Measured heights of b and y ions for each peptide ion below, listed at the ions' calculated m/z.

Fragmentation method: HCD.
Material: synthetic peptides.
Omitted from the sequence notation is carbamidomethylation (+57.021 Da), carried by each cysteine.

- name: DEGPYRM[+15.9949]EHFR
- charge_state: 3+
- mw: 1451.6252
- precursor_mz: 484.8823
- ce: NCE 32
       mz Intensity Annotation
  604.785       999      y9++
  245.077       284        b2
  576.274       272      y8++
  175.119        99        y1
  322.187        88        y2
  527.748        81      y7++
  669.306        50     y10++
  446.216        48      y6++
  588.289        40        y4
  230.127        35      y3++
  302.098        30        b3
  735.324        16        y5
  368.166         5      y5++
  718.315         5        b6
  994.393         5        b8

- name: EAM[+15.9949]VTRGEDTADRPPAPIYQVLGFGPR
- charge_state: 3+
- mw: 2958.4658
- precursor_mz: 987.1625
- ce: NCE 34
       mz Intensity Annotation
  834.473       999     y15++
  978.029       998     y18++
 1511.837       433       y14
 1246.694       347       y11
  756.422       341     y14++
 1128.574       334     y21++
  724.825       264     b13++
 1035.542       174     y19++
 1005.431       167        b9
  175.119       144        y1
 1036.557       125        y9
 1100.063       105     y20++
 1292.542        87       b12
 1414.784        86       y13
  329.193        85        y3
  201.087        70        b2
  348.122        69        b3
  533.283        65        y5
  873.494        56        y8
  745.436        53        y7

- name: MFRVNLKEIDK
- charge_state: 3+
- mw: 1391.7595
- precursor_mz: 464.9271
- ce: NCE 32
       mz Intensity Annotation
  631.367       999     y10++
  147.113       632        y1
  648.329       632        b5
  262.140       555        y2
  504.266       549        y4
  761.413       472        b6
  632.361       454        y5
  509.779       442      b8++
  623.834       274     b10++
  375.224       222        y3
  557.833       196      y9++
  889.508       176        b7
  435.217       106        b3
  566.321        97      b9++
  324.668        93      b5++
  316.684        85      y5++
  534.286        73        b4
 1018.550        67        b8
  445.257        60      b7++
  373.226        50      y6++
  859.488        44        y7
  279.116        27        b2
  218.112        24      b3++
  381.210        20      b6++
  479.782        14      y8++
  958.557        13        y8

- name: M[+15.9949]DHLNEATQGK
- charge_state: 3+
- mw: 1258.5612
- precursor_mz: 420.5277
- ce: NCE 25
       mz Intensity Annotation
  433.241       999        y4
  504.278       432        y5
  204.134       317        y2
  756.298       240        b6
  147.113       198        y1
  332.193       175        y3
  633.320       160        y6
  314.131       140      b5++
  627.255       130        b5
  378.653       124      b6++
  400.129       111        b3
  513.213       109        b4
  556.770        97     y10++
  827.335        52        b7
  414.171        48      b7++
  252.642        44      y5++

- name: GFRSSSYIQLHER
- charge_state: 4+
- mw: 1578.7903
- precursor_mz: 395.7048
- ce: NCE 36
       mz Intensity Annotation
  175.119       999        y1
  554.305       796        y4
  682.363       772        y5
  441.220       619        y3
  304.162       314        y2
  398.227       240      y6++
  221.114       195      y3++
  795.447       181        y6
  361.198       178        b3
  535.262       107        b5
  622.294        85        b6
  205.097        78        b2
  508.264        62    y12+++
  378.196        51     y9+++

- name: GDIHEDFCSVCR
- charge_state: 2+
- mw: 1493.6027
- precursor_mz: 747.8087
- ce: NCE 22
       mz Intensity Annotation
  661.784       999     y10++
  605.242       647      y9++
 1072.419       367        y8
  423.199       273        b4
  943.376       255        y7
  552.241       191        b5
  828.349       151        y6
  667.268       108        b6
  175.119        77        y1
  681.281        46        y5
  335.150        41        y2
  521.250        38        y4
  814.337        27        b7
  974.367        26        b8

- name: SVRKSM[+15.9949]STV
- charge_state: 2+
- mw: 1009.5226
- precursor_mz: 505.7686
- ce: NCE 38
       mz Intensity Annotation
  219.134       999        y2
  343.209       649        b3
  118.086       522        y1
  705.371       499        b6
  471.304       470        b4
  558.336       451        b5
  187.108       443        b2
  353.189       254      b6++
  447.229       206      b8++
  792.403       157        b7
  279.672       127      b5++

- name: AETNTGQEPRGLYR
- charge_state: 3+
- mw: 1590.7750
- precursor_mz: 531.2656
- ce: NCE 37
       mz Intensity Annotation
  696.355       999     y12++
  381.224       892      y6++
  588.810       679     y10++
  538.286       599      y9++
  645.831       471     y11++
  201.087       374        b2
  175.119       224        y1
  508.288       122        y4
  509.775       106      y8++
  445.746        72      y7++
  760.876        69     y13++
  761.442        57        y6
  302.135        31        b3
  338.182        31        y2
  332.698        15      y5++
  416.178        11        b4

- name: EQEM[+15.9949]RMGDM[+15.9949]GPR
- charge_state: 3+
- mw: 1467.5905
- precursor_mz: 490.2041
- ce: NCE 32
       mz Intensity Annotation
  606.252       999     y10++
  468.213       690      y8++
  329.193       667        y3
  541.731       612      y9++
  476.229       590        y4
  648.277       498        y6
  591.255       269        y5
  272.172       193        y2
  779.317       153        y7
  175.119       130        y1
  670.281        90     y11++
  258.108        78        b2
  296.131        74      y5++
  238.618        55      y4++
  390.162        45      y7++

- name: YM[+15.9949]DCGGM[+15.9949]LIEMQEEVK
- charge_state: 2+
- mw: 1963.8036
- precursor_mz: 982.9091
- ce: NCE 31
       mz Intensity Annotation
  892.408       999        y7
 1005.492       462        y8
  763.365       428        y6
  426.133       399        b3
  311.106       343        b2
 1118.576       261        y9
  632.325       206        y5
 1379.655       192       y12
  246.181       190        y2
  504.266       125        y4
  147.113        99        y1
 1265.612        75       y10
 1654.712        74       y14
  847.242        61        b7

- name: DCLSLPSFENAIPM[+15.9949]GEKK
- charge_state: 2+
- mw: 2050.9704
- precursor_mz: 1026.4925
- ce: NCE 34
       mz Intensity Annotation
  276.065       999        b2
  705.360       961        y6
  389.149       297        b3
  476.181       280        b4
  732.364       106     y13++
  461.272        89        y4
 1463.720        76       y13
  275.208        74        y2
  818.444        71        y7
 1003.524        44        y9
  889.481        42        y8
  147.113        39        y1
  608.307        32        y5
 1132.567        31       y10
  589.265        30        b5
 1366.667        17       y12
  788.906        15     y14++
  404.250        14        y3
  502.266        12      y9++
  640.321        11     y11++
 1279.635         9       y11